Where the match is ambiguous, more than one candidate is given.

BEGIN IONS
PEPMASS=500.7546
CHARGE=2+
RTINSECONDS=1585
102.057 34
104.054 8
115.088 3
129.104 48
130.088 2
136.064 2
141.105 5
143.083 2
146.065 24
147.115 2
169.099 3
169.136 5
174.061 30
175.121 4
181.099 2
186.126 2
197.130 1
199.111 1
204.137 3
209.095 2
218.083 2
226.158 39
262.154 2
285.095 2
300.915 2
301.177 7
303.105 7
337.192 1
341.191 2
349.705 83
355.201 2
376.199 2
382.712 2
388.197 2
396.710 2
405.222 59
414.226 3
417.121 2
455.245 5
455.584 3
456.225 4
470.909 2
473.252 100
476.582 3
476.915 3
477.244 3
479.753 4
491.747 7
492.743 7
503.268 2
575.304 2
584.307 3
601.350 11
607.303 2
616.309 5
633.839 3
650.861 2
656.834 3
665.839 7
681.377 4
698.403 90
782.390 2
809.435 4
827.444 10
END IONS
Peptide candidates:
1. (+42.01)-MEPKPNSR 0.99
Modifications: acetylation on the N-terminus
Chemical formula: C41H69N13O14S
Calculated monoisotopic mass: 999.4808 Da
Mass error: +13.9 ppm
Observed mass: 999.495 Da
Fragment annotation:
473.25 → y4
698.40 → y6
349.71 → y6²⁺
405.22 → y7-H2O²⁺
226.16 → int(PK)
102.06 → imm(E)
174.06 → b1
146.07 → a1
601.35 → y5
827.44 → y7
104.05 → imm(M)
301.18 → y5²⁺
303.11 → b2
491.75 → prec-H2O²⁺
455.25 → y4-H2O
456.23 → y4-NH3
175.12 → y1
809.44 → y7-H2O
681.38 → y6-NH3
414.23 → y7²⁺
341.19 → y6-NH3²⁺
262.15 → y2
607.30 → b5-H2O
285.10 → b2-H2O
355.20 → int(EPK)
376.20 → y3
337.19 → int(EPK-H2O)

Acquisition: Conditions of this sample: material: bacterial cells; medium: meat simulation medium; time: exponential growth phase. The digesting enzyme was trypsin. Spectra were acquired by HCD fragmentation; the instrument was Q Exactive HF-X.